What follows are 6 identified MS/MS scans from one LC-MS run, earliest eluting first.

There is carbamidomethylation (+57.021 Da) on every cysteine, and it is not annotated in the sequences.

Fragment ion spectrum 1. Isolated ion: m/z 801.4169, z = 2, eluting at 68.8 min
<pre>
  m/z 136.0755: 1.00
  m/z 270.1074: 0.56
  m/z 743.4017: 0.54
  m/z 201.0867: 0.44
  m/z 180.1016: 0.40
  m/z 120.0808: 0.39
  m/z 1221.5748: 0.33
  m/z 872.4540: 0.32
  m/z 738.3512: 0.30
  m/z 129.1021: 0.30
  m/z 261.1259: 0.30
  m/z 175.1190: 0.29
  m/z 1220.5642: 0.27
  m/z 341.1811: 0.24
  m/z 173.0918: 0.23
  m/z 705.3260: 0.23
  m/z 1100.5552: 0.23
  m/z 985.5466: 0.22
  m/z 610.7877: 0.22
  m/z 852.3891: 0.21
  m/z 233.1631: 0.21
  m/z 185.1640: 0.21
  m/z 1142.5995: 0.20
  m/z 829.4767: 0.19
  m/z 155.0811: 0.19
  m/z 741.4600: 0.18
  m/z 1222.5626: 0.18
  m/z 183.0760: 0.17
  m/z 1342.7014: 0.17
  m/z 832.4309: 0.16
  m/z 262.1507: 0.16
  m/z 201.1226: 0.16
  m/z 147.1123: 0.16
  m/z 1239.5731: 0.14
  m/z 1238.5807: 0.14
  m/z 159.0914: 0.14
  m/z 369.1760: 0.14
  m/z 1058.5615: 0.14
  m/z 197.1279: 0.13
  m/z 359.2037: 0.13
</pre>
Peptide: LM(ox)LQDLEPVSGEVR 0.90
Elemental formula: C68H116N18O24S
Theoretical neutral mass: 1600.8131 Da
Error: +3.9 ppm
Annotated peaks:
<pre>
  m/z 136.0755: 1.00 (?)
  m/z 270.1074: 0.56 (?)
  m/z 743.4017: 0.54 (y7+)
  m/z 201.0867: 0.44 (?)
  m/z 180.1016: 0.40 (?)
  m/z 120.0808: 0.39 (?)
  m/z 1221.5748: 0.33 (?)
  m/z 872.4540: 0.32 (y8+)
  m/z 738.3512: 0.30 (?)
  m/z 129.1021: 0.30 (?)
  m/z 261.1259: 0.30 (b2+)
  m/z 175.1190: 0.29 (y1+)
  m/z 1220.5642: 0.27 (?)
  m/z 341.1811: 0.24 (?)
  m/z 173.0918: 0.23 (?)
  m/z 705.3260: 0.23 (?)
  m/z 1100.5552: 0.23 (y10+)
  m/z 985.5466: 0.22 (?)
  m/z 610.7877: 0.22 (?)
  m/z 852.3891: 0.21 (?)
  m/z 233.1631: 0.21 (?)
  m/z 185.1640: 0.21 (?)
  m/z 1142.5995: 0.20 (?)
  m/z 829.4767: 0.19 (?)
  m/z 155.0811: 0.19 (?)
  m/z 741.4600: 0.18 (?)
  m/z 1222.5626: 0.18 (?)
  m/z 183.0760: 0.17 (?)
  m/z 1342.7014: 0.17 (?)
  m/z 832.4309: 0.16 (?)
  m/z 262.1507: 0.16 (?)
  m/z 201.1226: 0.16 (?)
  m/z 147.1123: 0.16 (?)
  m/z 1239.5731: 0.14 (?)
  m/z 1238.5807: 0.14 (?)
  m/z 159.0914: 0.14 (?)
  m/z 369.1760: 0.14 (?)
  m/z 1058.5615: 0.14 (?)
  m/z 197.1279: 0.13 (b2-CH4SO+)
  m/z 359.2037: 0.13 (?)
</pre>

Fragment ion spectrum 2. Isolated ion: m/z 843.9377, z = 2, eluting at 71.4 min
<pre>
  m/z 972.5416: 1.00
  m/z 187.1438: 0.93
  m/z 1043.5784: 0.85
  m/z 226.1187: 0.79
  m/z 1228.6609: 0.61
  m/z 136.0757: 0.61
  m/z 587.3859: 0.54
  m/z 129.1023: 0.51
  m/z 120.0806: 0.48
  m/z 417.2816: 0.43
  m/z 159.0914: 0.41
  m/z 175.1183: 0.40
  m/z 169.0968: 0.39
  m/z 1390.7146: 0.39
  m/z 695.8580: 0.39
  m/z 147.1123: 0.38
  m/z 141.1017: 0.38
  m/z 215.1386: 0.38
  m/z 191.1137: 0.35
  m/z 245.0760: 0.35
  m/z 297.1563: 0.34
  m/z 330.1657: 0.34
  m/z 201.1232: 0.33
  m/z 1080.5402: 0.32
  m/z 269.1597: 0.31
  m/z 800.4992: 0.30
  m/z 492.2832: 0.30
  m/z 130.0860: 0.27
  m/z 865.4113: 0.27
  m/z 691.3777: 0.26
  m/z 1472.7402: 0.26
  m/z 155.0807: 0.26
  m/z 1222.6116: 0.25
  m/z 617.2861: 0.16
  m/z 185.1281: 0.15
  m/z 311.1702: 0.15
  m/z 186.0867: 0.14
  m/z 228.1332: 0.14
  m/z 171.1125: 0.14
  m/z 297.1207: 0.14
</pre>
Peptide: APGAPAGGGGSIGFMQALK 0.90
Elemental formula: C74H119N21O22S
Theoretical neutral mass: 1685.8559 Da
Error: +2.9 ppm
Annotated peaks:
<pre>
  m/z 972.5416: 1.00 (?)
  m/z 187.1438: 0.93 (?)
  m/z 1043.5784: 0.85 (?)
  m/z 226.1187: 0.79 (b3+)
  m/z 1228.6609: 0.61 (?)
  m/z 136.0757: 0.61 (?)
  m/z 587.3859: 0.54 (?)
  m/z 129.1023: 0.51 (y1-H2O+)
  m/z 120.0806: 0.48 (Imm-F)
  m/z 417.2816: 0.43 (?)
  m/z 159.0914: 0.41 (?)
  m/z 175.1183: 0.40 (?)
  m/z 169.0968: 0.39 (b2+)
  m/z 1390.7146: 0.39 (y15+)
  m/z 695.8580: 0.39 (y15++)
  m/z 147.1123: 0.38 (y1+)
  m/z 141.1017: 0.38 (a2+)
  m/z 215.1386: 0.38 (?)
  m/z 191.1137: 0.35 (?)
  m/z 245.0760: 0.35 (?)
  m/z 297.1563: 0.34 (b4+)
  m/z 330.1657: 0.34 (?)
  m/z 201.1232: 0.33 (?)
  m/z 1080.5402: 0.32 (?)
  m/z 269.1597: 0.31 (a4+)
  m/z 800.4992: 0.30 (?)
  m/z 492.2832: 0.30 (?)
  m/z 130.0860: 0.27 (y1-NH3+)
  m/z 865.4113: 0.27 (?)
  m/z 691.3777: 0.26 (?)
  m/z 1472.7402: 0.26 (?)
  m/z 155.0807: 0.26 (?)
  m/z 1222.6116: 0.25 (y13+)
  m/z 617.2861: 0.16 (?)
  m/z 185.1281: 0.15 (?)
  m/z 311.1702: 0.15 (?)
  m/z 186.0867: 0.14 (int(AGG))
  m/z 228.1332: 0.14 (?)
  m/z 171.1125: 0.14 (?)
  m/z 297.1207: 0.14 (?)
</pre>

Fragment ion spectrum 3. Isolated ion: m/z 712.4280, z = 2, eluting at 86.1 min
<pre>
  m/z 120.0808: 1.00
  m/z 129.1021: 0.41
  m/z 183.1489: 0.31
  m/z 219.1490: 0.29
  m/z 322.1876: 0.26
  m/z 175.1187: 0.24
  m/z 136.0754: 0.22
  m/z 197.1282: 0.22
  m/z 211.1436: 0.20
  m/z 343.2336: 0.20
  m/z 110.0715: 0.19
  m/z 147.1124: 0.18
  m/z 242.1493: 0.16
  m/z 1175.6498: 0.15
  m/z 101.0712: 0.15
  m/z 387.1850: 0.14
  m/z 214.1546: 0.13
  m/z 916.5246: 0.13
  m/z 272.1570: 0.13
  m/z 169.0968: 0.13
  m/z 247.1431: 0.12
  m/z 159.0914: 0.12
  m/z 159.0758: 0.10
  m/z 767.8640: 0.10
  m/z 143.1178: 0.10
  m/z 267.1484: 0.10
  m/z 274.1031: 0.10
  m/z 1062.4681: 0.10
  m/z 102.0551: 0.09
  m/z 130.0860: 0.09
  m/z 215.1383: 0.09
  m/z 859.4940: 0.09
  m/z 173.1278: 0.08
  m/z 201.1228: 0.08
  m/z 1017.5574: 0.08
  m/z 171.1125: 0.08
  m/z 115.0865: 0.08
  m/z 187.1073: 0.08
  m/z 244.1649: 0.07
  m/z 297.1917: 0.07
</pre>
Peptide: QLVQGLLTIDPVK 0.90
Elemental formula: C65H114N16O19
Theoretical neutral mass: 1422.8446 Da
Error: -2.2 ppm
Annotated peaks:
<pre>
  m/z 120.0808: 1.00 (?)
  m/z 129.1021: 0.41 (y1-H2O+)
  m/z 183.1489: 0.31 (?)
  m/z 219.1490: 0.29 (?)
  m/z 322.1876: 0.26 (?)
  m/z 175.1187: 0.24 (?)
  m/z 136.0754: 0.22 (?)
  m/z 197.1282: 0.22 (?)
  m/z 211.1436: 0.20 (?)
  m/z 343.2336: 0.20 (y3+)
  m/z 110.0715: 0.19 (?)
  m/z 147.1124: 0.18 (y1+)
  m/z 242.1493: 0.16 (b2+)
  m/z 1175.6498: 0.15 (?)
  m/z 101.0712: 0.15 (a1+)
  m/z 387.1850: 0.14 (?)
  m/z 214.1546: 0.13 (a2+)
  m/z 916.5246: 0.13 (?)
  m/z 272.1570: 0.13 (?)
  m/z 169.0968: 0.13 (?)
  m/z 247.1431: 0.12 (?)
  m/z 159.0914: 0.12 (?)
  m/z 159.0758: 0.10 (?)
  m/z 767.8640: 0.10 (?)
  m/z 143.1178: 0.10 (?)
  m/z 267.1484: 0.10 (?)
  m/z 274.1031: 0.10 (?)
  m/z 1062.4681: 0.10 (?)
  m/z 102.0551: 0.09 (?)
  m/z 130.0860: 0.09 (y1-NH3+)
  m/z 215.1383: 0.09 (?)
  m/z 859.4940: 0.09 (?)
  m/z 173.1278: 0.08 (?)
  m/z 201.1228: 0.08 (?)
  m/z 1017.5574: 0.08 (?)
  m/z 171.1125: 0.08 (?)
  m/z 115.0865: 0.08 (?)
  m/z 187.1073: 0.08 (?)
  m/z 244.1649: 0.07 (?)
  m/z 297.1917: 0.07 (?)
</pre>

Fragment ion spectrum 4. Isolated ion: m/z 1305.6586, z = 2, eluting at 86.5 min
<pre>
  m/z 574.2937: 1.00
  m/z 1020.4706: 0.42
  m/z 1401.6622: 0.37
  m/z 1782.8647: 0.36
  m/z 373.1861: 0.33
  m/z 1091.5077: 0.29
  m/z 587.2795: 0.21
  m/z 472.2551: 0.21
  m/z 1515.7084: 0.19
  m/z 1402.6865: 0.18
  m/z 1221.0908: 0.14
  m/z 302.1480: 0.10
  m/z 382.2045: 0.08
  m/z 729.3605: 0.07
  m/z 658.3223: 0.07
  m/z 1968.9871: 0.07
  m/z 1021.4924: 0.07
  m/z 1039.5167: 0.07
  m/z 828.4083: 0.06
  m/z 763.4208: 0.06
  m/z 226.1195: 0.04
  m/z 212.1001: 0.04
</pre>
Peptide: AVPGFAVDAPGLNPNVAPSFDPASGSR 0.90
Elemental formula: C116H176N32O37
Theoretical neutral mass: 2609.2874 Da
Error: +5.8 ppm
Annotated peaks:
<pre>
  m/z 574.2937: 1.00 (y6+)
  m/z 1020.4706: 0.42 (y10+)
  m/z 1401.6622: 0.37 (y14+)
  m/z 1782.8647: 0.36 (y18+)
  m/z 373.1861: 0.33 (int(PGFA))
  m/z 1091.5077: 0.29 (y11+)
  m/z 587.2795: 0.21 (int(PGFAVD))
  m/z 472.2551: 0.21 (b5+)
  m/z 1515.7084: 0.19 (y15+)
  m/z 1402.6865: 0.18 (b15-H2O+)
  m/z 1221.0908: 0.14 (?)
  m/z 302.1480: 0.10 (y3-NH3+)
  m/z 382.2045: 0.08 (int(PGLN))
  m/z 729.3605: 0.07 (?)
  m/z 658.3223: 0.07 (?)
  m/z 1968.9871: 0.07 (?)
  m/z 1021.4924: 0.07 (?)
  m/z 1039.5167: 0.07 (?)
  m/z 828.4083: 0.06 (?)
  m/z 763.4208: 0.06 (?)
  m/z 226.1195: 0.04 (int(APG))
  m/z 212.1001: 0.04 (int(NP))
</pre>

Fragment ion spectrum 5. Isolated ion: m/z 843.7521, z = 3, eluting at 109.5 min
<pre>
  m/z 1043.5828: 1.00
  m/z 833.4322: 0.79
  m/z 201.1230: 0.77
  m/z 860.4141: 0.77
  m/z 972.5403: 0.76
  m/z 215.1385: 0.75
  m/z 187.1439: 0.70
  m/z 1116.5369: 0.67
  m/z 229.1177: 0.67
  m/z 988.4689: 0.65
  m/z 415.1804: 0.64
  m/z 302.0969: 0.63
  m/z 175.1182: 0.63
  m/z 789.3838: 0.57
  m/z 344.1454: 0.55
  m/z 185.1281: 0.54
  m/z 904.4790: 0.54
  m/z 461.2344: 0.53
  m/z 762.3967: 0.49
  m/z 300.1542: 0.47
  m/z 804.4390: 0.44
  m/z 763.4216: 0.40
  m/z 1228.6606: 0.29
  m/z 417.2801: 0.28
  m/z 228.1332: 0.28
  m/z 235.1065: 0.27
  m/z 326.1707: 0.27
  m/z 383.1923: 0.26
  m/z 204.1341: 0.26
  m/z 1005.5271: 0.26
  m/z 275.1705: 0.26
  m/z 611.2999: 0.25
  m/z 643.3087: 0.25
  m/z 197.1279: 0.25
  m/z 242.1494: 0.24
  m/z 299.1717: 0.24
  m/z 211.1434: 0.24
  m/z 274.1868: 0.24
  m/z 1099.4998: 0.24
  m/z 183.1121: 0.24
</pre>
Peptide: IDDALMTLLEANIQQAEQAGEAGK 0.90
Elemental formula: C106H177N29O40S
Theoretical neutral mass: 2528.2428 Da
Error: -3.3 ppm
Annotated peaks:
<pre>
  m/z 1043.5828: 1.00 (?)
  m/z 833.4322: 0.79 (?)
  m/z 201.1230: 0.77 (a2+)
  m/z 860.4141: 0.77 (y9+)
  m/z 972.5403: 0.76 (?)
  m/z 215.1385: 0.75 (?)
  m/z 187.1439: 0.70 (?)
  m/z 1116.5369: 0.67 (y11+)
  m/z 229.1177: 0.67 (b2+)
  m/z 988.4689: 0.65 (y10+)
  m/z 415.1804: 0.64 (b4+)
  m/z 302.0969: 0.63 (int(DDA))
  m/z 175.1182: 0.63 (?)
  m/z 789.3838: 0.57 (y8+)
  m/z 344.1454: 0.55 (b3+)
  m/z 185.1281: 0.54 (?)
  m/z 904.4790: 0.54 (?)
  m/z 461.2344: 0.53 (y5+)
  m/z 762.3967: 0.49 (?)
  m/z 300.1542: 0.47 (int(DAL))
  m/z 804.4390: 0.44 (?)
  m/z 763.4216: 0.40 (?)
  m/z 1228.6606: 0.29 (?)
  m/z 417.2801: 0.28 (?)
  m/z 228.1332: 0.28 (?)
  m/z 235.1065: 0.27 (?)
  m/z 326.1707: 0.27 (?)
  m/z 383.1923: 0.26 (?)
  m/z 204.1341: 0.26 (y2+)
  m/z 1005.5271: 0.26 (?)
  m/z 275.1705: 0.26 (y3+)
  m/z 611.2999: 0.25 (?)
  m/z 643.3087: 0.25 (y7-NH3+)
  m/z 197.1279: 0.25 (?)
  m/z 242.1494: 0.24 (?)
  m/z 299.1717: 0.24 (int(ANI))
  m/z 211.1434: 0.24 (?)
  m/z 274.1868: 0.24 (?)
  m/z 1099.4998: 0.24 (y11-NH3+)
  m/z 183.1121: 0.24 (?)
</pre>

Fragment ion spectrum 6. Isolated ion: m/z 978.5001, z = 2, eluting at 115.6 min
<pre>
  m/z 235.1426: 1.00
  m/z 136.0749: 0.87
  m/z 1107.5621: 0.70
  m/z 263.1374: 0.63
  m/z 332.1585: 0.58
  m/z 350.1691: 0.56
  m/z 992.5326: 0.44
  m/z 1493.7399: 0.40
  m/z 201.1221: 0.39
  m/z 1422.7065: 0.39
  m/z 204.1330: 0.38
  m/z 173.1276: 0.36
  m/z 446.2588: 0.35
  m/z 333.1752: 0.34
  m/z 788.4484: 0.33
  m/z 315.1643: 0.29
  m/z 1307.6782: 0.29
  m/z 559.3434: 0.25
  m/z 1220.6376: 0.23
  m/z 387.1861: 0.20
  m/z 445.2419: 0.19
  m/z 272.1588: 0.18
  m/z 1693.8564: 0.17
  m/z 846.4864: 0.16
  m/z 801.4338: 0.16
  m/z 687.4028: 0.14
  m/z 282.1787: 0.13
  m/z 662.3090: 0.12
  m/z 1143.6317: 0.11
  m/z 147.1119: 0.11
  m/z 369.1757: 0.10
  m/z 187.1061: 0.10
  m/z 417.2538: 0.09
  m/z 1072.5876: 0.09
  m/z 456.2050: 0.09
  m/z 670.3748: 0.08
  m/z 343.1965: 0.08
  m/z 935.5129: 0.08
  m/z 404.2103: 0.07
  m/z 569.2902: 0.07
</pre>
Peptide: YVSLADSIDGFTQLLEGK 0.99
Elemental formula: C88H138N20O30
Theoretical neutral mass: 1954.9888 Da
Error: -1.6 ppm
Annotated peaks:
<pre>
  m/z 235.1426: 1.00 (a2+)
  m/z 136.0749: 0.87 (Imm-Y)
  m/z 1107.5621: 0.70 (y10+)
  m/z 263.1374: 0.63 (b2+)
  m/z 332.1585: 0.58 (b3-H2O+)
  m/z 350.1691: 0.56 (b3+)
  m/z 992.5326: 0.44 (y9+)
  m/z 1493.7399: 0.40 (y14+)
  m/z 201.1221: 0.39 (int(SL))
  m/z 1422.7065: 0.39 (y13+)
  m/z 204.1330: 0.38 (y2+)
  m/z 173.1276: 0.36 (int(SL-CO))
  m/z 446.2588: 0.35 (y4+)
  m/z 333.1752: 0.34 (y3+)
  m/z 788.4484: 0.33 (y7+)
  m/z 315.1643: 0.29 (y3-H2O+)
  m/z 1307.6782: 0.29 (y12+)
  m/z 559.3434: 0.25 (y5+)
  m/z 1220.6376: 0.23 (y11+)
  m/z 387.1861: 0.20 (int(SLAD))
  m/z 445.2419: 0.19 (b4-H2O+)
  m/z 272.1588: 0.18 (int(SLA))
  m/z 1693.8564: 0.17 (y16+)
  m/z 846.4864: 0.16 (?)
  m/z 801.4338: 0.16 (?)
  m/z 687.4028: 0.14 (y6+)
  m/z 282.1787: 0.13 (?)
  m/z 662.3090: 0.12 (?)
  m/z 1143.6317: 0.11 (?)
  m/z 147.1119: 0.11 (y1+)
  m/z 369.1757: 0.10 (?)
  m/z 187.1061: 0.10 (y2-NH3+)
  m/z 417.2538: 0.09 (?)
  m/z 1072.5876: 0.09 (?)
  m/z 456.2050: 0.09 (?)
  m/z 670.3748: 0.08 (y6-NH3+)
  m/z 343.1965: 0.08 (int(TQL))
  m/z 935.5129: 0.08 (y8+)
  m/z 404.2103: 0.07 (?)
  m/z 569.2902: 0.07 (?)
</pre>

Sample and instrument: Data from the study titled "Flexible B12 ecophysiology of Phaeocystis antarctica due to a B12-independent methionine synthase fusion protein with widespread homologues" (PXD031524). The biological material was derived from Phaeocystis antarctica. The study examines how the Antarctic haptophyte Phaeocystis antarctica responds to a matrix of iron and vitamin B12 conditions, testing whether it requires B12. Cultures were analysed by label-free shotgun proteomics with proteogenomics, which detected a B12-independent methionine synthase fusion protein (MetE-fusion). Tryptic digests of culture proteins; trap and C18 reverse-phase nano-LC (140 min gradient) on a Q Exactive Orbitrap, data-dependent top-10 MS2, label-free. The digesting enzyme was trypsin. The measurements were made on Q Exactive.